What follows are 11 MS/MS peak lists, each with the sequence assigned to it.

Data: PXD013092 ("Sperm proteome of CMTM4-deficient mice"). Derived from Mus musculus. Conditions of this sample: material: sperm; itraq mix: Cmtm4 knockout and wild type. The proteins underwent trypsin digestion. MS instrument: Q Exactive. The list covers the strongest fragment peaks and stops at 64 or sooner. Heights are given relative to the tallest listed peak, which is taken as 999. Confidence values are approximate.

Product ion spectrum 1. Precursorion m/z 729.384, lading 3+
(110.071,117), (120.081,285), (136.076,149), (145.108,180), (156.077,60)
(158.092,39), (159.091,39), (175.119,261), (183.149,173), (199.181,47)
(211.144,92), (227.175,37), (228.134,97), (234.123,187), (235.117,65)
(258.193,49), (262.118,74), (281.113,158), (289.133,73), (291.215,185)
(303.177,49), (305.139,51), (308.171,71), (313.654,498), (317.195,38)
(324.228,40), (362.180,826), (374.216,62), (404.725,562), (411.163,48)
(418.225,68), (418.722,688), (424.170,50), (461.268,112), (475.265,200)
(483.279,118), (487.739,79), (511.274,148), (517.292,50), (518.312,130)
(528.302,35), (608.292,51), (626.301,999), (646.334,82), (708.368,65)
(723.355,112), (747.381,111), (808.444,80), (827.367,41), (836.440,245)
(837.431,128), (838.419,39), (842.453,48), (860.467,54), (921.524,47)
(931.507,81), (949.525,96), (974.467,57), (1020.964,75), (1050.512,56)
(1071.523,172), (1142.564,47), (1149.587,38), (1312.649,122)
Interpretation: [+144.1021]-C[+57.0215]LVETLALAPHEEYIQR - 0.99
Peak labels: y1 (175.119) | tag ion (145.108) | y8 (1071.523) | imm. Y (136.076) | imm. H (110.071) | b5 (747.381) | b4 (646.334) | b7 (931.507) | y7++ (487.739) | b2 (418.225) | y5 (708.368) | y7 (974.467) | b6 (860.467) | b1 (305.139) | b3 (517.292) | y2 (303.177) | b6-H2O (842.453) | y9 (1142.564) | y1-NH3 (158.092)

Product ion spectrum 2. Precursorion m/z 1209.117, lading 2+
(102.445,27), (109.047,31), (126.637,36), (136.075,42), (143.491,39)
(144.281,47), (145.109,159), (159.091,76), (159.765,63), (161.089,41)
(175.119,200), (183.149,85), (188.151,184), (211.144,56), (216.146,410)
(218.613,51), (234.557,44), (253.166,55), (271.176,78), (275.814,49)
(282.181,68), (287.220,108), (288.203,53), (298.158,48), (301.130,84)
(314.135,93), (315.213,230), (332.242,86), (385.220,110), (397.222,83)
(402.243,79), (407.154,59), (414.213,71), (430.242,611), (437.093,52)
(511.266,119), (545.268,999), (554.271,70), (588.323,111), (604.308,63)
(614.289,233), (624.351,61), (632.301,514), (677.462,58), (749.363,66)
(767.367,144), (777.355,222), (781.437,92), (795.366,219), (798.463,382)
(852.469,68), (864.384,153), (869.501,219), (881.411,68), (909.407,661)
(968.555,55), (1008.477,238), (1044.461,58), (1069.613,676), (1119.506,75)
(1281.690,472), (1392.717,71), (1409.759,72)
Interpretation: [+144.1021]-AVDDSYNVQPDTVAPIWNLR - 0.99
Peak labels: b4 (545.268) | y9 (1069.613) | b7 (909.407) | b3 (430.242) | b5 (632.301) | y11 (1281.690) | b1 (216.146) | y6 (798.463) | b8 (1008.477) | b5-H2O (614.289) | b2 (315.213) | b6-H2O (777.355) | b6 (795.366) | y7 (869.501) | y1 (175.119) | a1 (188.151) | tag ion (145.109) | a6 (767.367) | internal PIWN (511.266) | y4 (588.323) | y3-NH3 (385.220) | a2 (287.220) | internal PDT (314.135) | y6-NH3 (781.437) | internal PI-CO (183.149) | internal WN (301.130) | internal PIW (397.222) | y3 (402.243) | y2-NH3 (271.176) | imm. W (159.091) | b9-NH3 (1119.506) | y12 (1409.759) | internal IWN (414.213) | y12-NH3 (1392.717) | y7-NH3 (852.469) | a7 (881.411) | internal API (282.181) | a5 (604.308) | internal PIWNL (624.351) | internal PI (211.144) | y8 (968.555) | y2 (288.203) | imm. Y (136.075)

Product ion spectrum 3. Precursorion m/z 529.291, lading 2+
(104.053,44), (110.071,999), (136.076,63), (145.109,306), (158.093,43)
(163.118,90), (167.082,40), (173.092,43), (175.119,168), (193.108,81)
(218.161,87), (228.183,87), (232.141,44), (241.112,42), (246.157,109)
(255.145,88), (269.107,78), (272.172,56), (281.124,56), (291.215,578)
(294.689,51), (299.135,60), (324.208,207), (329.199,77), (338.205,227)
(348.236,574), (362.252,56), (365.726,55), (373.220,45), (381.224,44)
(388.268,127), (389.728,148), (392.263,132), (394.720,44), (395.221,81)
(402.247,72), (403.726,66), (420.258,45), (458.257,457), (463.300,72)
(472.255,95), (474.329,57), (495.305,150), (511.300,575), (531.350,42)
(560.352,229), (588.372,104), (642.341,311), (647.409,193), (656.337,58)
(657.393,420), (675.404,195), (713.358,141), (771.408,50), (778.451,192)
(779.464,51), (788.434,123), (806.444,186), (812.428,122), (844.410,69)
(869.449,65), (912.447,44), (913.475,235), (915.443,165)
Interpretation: [+144.1021]-TVGPGETPR - 0.90
Peak labels: tag ion (145.109) | y1 (175.119) | y7 (713.358) | y8 (812.428) | b1 (246.157) | y2-NH3 (255.145) | a1 (218.161) | b3 (402.247) | y6 (656.337) | y2 (272.172) | y3 (373.220) | y1-NH3 (158.093)

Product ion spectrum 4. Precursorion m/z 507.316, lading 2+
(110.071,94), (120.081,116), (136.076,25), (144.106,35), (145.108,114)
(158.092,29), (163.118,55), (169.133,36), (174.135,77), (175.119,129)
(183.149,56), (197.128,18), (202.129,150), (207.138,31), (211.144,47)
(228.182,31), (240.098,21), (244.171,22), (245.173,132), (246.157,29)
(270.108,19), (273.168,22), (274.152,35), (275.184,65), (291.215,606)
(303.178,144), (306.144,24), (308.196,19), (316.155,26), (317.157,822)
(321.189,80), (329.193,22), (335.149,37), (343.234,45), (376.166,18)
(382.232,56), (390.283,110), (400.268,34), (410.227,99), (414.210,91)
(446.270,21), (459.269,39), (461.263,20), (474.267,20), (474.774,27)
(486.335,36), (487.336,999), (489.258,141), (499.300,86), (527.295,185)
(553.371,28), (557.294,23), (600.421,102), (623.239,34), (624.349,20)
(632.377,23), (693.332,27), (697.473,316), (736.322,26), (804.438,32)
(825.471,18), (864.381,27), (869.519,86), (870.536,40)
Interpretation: [+144.1021]-GDPLPVK[+144.1021] - 0.99
Peak labels: y3 (487.336) | b2 (317.157) | y1 (291.215) | y5 (697.473) | b4 (527.295) | b1 (202.129) | tag ion (145.108) | y2 (390.283) | y4 (600.421) | b3 (414.210) | a4 (499.300) | a1 (174.135) | internal PL-CO (183.149) | internal PL (211.144) | internal PV-CO (169.133) | b5 (624.349) | internal PLP (308.196) | internal PV (197.128)

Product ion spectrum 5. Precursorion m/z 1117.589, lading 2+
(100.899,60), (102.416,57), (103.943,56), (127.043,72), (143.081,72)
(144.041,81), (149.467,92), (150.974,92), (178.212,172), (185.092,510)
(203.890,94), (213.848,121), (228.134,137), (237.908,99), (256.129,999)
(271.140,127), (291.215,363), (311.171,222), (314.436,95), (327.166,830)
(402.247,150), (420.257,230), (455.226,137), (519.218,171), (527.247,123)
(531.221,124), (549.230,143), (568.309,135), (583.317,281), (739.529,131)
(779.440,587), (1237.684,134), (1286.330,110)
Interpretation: [+42.0106]-AAAAQLSLTQLSSGNPVYEK[+144.1021] - 0.90
Peak labels: b3 (256.129) | b4 (327.166) | y5 (779.440) | b2 (185.092) | y1 (291.215) | y3 (583.317) | y2 (420.257) | internal NPV (311.171) | y2-H2O (402.247) | b5 (455.226) | a3 (228.134) | b6 (568.309) | internal AAQ (271.140) | internal AA (143.081)

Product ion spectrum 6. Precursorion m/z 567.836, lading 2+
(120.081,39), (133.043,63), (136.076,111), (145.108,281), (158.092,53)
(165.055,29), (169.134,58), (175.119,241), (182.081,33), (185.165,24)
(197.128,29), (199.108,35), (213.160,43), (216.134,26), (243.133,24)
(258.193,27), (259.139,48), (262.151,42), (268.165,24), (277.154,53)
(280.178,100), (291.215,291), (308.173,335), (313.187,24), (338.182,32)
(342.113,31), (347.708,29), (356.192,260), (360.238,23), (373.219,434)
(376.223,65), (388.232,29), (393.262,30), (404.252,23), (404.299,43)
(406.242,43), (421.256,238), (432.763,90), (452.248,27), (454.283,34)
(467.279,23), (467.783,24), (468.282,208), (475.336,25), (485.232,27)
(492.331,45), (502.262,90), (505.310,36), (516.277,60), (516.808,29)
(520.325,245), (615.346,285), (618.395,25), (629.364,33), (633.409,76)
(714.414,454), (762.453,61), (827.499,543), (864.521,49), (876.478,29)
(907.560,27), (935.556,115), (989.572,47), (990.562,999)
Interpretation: [+144.1021]-YIVIEPTR - 0.99
Peak labels: y7 (827.499) | y6 (714.414) | y3 (373.219) | b1 (308.173) | y5 (615.346) | tag ion (145.108) | y3-NH3 (356.192) | b3 (520.325) | y1 (175.119) | b2 (421.256) | imm. Y (136.076) | a1 (280.178) | y4 (502.262) | b4 (633.409) | b5 (762.453) | y1-NH3 (158.092) | y2-NH3 (259.139) | a3 (492.331) | internal IV (213.160) | internal PT (199.108) | a2 (393.262) | y4-NH3 (485.232) | internal IV-CO (185.165) | internal IE (243.133)

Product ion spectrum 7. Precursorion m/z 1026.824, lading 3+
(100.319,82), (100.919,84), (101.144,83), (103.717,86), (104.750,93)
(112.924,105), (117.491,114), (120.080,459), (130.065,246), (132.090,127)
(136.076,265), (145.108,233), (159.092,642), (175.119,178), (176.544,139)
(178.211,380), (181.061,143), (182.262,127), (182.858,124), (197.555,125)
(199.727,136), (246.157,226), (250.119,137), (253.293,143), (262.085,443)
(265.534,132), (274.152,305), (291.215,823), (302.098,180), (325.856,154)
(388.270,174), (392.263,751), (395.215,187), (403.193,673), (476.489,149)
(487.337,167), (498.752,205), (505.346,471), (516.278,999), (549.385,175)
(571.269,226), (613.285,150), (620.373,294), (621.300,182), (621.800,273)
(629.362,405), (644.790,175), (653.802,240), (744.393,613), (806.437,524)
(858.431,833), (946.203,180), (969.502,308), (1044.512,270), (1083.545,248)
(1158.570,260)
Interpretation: [+144.1021]-EEILDNWNM[+15.9949]FVGSQATNYGEDLTK[+144.1021] - 0.99
Peak labels: b3 (516.278) | b6 (858.431) | y1 (291.215) | y2 (392.263) | b2 (403.193) | imm. W (159.092) | b5 (744.393) | y6 (806.437) | y3 (505.346) | imm. F (120.080) | internal NM[+15.9949] (262.085) | b4 (629.362) | y7 (969.502) | b1 (274.152) | y4 (620.373) | b7 (1044.512) | imm. Y (136.076) | y8 (1083.545) | tag ion (145.108) | a1 (246.157) | internal GED (302.098) | y3-H2O (487.337)

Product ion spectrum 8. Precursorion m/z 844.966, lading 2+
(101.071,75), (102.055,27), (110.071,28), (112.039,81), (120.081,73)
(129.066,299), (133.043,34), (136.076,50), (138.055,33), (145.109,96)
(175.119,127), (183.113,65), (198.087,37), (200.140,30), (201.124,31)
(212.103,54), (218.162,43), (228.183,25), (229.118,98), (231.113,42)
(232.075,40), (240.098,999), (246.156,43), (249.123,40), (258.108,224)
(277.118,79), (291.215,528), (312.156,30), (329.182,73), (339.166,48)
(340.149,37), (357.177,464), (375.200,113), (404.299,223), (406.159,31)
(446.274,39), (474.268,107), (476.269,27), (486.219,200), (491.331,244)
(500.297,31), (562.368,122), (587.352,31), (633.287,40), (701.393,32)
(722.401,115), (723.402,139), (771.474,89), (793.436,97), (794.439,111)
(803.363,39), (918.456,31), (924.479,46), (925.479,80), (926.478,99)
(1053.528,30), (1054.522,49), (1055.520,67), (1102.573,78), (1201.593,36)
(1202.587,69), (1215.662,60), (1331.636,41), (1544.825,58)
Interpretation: [+144.1021]-TEVLSEDLLQIER - 0.90
Peak labels: y1 (175.119) | b2 (375.200) | b3 (474.268) | tag ion (145.109) | y6 (771.474) | y9 (1102.573) | imm. Q (101.071) | y10 (1215.662) | b1 (246.156) | a1 (218.162) | a3 (446.274) | b4 (587.352) | b7 (918.456) | imm. E (102.055)

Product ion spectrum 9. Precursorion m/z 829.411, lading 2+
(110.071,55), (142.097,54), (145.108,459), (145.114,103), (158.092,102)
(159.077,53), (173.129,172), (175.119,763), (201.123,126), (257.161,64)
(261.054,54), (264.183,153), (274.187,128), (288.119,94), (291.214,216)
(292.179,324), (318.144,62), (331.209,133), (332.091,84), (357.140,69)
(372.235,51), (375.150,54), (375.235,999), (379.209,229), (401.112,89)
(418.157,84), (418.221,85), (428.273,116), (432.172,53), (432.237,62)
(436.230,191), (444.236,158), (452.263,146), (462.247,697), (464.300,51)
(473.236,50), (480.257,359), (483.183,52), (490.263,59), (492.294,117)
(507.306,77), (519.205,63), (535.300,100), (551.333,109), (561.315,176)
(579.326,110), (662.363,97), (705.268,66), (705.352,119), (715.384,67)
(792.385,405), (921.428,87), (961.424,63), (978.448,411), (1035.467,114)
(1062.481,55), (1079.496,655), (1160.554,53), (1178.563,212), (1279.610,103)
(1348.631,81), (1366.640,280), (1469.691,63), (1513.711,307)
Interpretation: [+144.1021]-FSTVTGESGSADTVR - 0.99
Peak labels: y3 (375.235) | y1 (175.119) | b3-H2O (462.247) | y11 (1079.496) | tag ion (145.108) | y10 (978.448) | y8 (792.385) | b3 (480.257) | b1 (292.179) | y14 (1366.640) | b2 (379.209) | y12 (1178.563) | b4-H2O (561.315) | internal TV-CO (173.129) | a1 (264.183) | a3 (452.263) | y2 (274.187) | internal TV (201.123) | y7 (705.352) | b4 (579.326) | a4 (551.333) | y13 (1279.610) | y1-NH3 (158.092) | b5-H2O (662.363) | internal TGE (288.119) | y9 (921.428) | y14-H2O (1348.631) | y2-NH3 (257.161) | y10-NH3 (961.424) | y4 (490.263) | internal TGES (375.150) | y12-H2O (1160.554) | internal TG (159.077) | y4-NH3 (473.236)

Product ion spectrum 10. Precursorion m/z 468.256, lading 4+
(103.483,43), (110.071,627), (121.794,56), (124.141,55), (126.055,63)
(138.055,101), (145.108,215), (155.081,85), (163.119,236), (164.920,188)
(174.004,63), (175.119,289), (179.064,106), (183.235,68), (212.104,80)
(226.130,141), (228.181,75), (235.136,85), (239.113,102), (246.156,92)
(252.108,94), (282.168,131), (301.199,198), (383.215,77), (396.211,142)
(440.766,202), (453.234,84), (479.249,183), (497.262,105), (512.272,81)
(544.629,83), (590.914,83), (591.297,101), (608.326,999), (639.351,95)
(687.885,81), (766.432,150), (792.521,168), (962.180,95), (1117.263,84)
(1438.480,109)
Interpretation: [+144.1021]-HNTPGTTHK[+144.1021]PQHAR - 0.99
Peak labels: y5 (608.326) | imm. H (110.071) | y1 (175.119) | tag ion (145.108) | y6++ (440.766) | b3-H2O (479.249) | internal PGTTHK[+144.1021] (766.432) | b2 (396.211) | b1 (282.168) | b3 (497.262) | internal TH (239.113) | y5-NH3 (591.297) | y2 (246.156) | internal PG (155.081) | y3 (383.215)

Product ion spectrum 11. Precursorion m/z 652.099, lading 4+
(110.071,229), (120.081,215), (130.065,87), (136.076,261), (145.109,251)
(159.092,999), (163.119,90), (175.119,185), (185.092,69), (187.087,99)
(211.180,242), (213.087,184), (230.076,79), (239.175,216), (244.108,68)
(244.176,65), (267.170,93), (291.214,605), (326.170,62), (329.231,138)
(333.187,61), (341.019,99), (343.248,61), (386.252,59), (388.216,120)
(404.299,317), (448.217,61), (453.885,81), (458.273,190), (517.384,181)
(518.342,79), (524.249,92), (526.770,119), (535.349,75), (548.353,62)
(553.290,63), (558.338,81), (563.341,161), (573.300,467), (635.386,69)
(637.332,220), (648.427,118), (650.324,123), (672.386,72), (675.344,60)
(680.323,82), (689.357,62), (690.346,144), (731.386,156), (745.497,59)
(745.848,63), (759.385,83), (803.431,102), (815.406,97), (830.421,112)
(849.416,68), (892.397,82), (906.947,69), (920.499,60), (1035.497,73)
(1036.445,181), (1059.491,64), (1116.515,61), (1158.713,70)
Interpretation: [+144.1021]-ALPHPDYNPLDHTNDIMLLK[+144.1021] - 0.90
Peak labels: y1 (291.214) | y2 (404.299) | imm. Y (136.076) | tag ion (145.109) | imm. H (110.071) | y3 (517.384) | b4 (563.341) | b2 (329.231) | b6++ (388.216) | b8++ (526.770) | y4 (648.427) | a4 (535.349) | b8-NH3 (1035.497) | internal PLD (326.170) | b11++ (689.357)